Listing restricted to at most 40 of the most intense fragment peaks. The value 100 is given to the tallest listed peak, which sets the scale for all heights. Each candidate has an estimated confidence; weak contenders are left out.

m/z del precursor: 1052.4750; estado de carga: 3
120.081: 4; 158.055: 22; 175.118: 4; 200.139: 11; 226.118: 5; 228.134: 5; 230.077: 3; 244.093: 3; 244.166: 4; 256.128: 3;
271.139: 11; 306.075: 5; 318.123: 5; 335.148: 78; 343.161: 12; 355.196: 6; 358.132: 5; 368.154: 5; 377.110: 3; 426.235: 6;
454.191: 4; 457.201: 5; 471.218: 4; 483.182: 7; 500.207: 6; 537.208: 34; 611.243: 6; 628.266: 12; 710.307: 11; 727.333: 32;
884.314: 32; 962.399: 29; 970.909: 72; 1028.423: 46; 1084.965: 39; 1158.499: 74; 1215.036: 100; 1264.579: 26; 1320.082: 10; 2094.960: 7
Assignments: y1 = 175.118, y2 = 335.148, y4 = 537.208, y7 = 884.314, y16^2 = 970.909, y17^2 = 1028.423, y18^2 = 1084.965, y19^2 = 1158.499, y20^2 = 1215.036, y21^2 = 1264.579, b1 = 158.055, b2 = 271.139, b4 = 500.207, b5 = 628.266, b6 = 727.333, y2-NH3 = 318.123, y16-NH3^2 = 962.399, y22-NH3^2 = 1320.082, b3-NH3 = 368.154, b4-NH3 = 483.182, b5-NH3 = 611.243, b6-NH3 = 710.307, int. LN-CO = 200.139, int. LN = 228.134, int. ND = 230.077, int. DQ = 244.093, int. LND = 343.161, int. NDQ = 358.132, int. NDQV = 457.201, int. LNDQ = 471.218, imm(F) = 120.081
Leading candidate: (carb)-NLNDQVLFIDQGNRPLFEDMTDSDC(cam)R (0.70) or other (0.30)

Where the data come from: Sample origin: Homo sapiens. The sample was digested using trypsin. The experiment used Q Exactive Plus as its mass spectrometer.